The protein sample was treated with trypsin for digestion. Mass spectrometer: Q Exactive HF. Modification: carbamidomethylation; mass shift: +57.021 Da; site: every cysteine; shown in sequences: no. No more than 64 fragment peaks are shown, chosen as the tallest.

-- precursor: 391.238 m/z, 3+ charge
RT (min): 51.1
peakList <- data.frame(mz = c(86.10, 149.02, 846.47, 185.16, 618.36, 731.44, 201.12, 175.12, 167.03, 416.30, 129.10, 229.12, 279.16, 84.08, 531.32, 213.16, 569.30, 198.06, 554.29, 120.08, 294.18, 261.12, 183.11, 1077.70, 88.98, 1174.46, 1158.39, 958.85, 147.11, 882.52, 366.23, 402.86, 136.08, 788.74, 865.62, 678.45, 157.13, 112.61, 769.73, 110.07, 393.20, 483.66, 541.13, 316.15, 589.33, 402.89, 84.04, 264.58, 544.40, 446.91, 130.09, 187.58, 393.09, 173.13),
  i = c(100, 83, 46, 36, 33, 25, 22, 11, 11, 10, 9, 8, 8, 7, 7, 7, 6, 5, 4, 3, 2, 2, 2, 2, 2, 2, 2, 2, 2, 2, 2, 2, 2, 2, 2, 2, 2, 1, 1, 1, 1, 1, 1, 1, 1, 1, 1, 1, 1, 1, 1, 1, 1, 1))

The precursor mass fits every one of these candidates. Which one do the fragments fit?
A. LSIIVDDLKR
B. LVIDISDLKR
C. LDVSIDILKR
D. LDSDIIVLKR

Candidate B: LVIDISDLKR. How many b and y ions does each candidate match? 4 for A, 8 for B, 3 for C and 4 for D.

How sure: 99%
Matched peaks: {"84.08": "Imm-K-NH3", "86.10": "Imm-L/I", "173.13": "int IS-CO", "175.12": "y1+", "183.11": "int IS-H2O", "185.16": "a2+", "201.12": "int IS", "213.16": "b2+", "229.12": "int ID", "316.15": "int DIS", "366.23": "y6++", "416.30": "y3+", "531.32": "y4+", "618.36": "y5+", "731.44": "y6+", "846.47": "y7+"}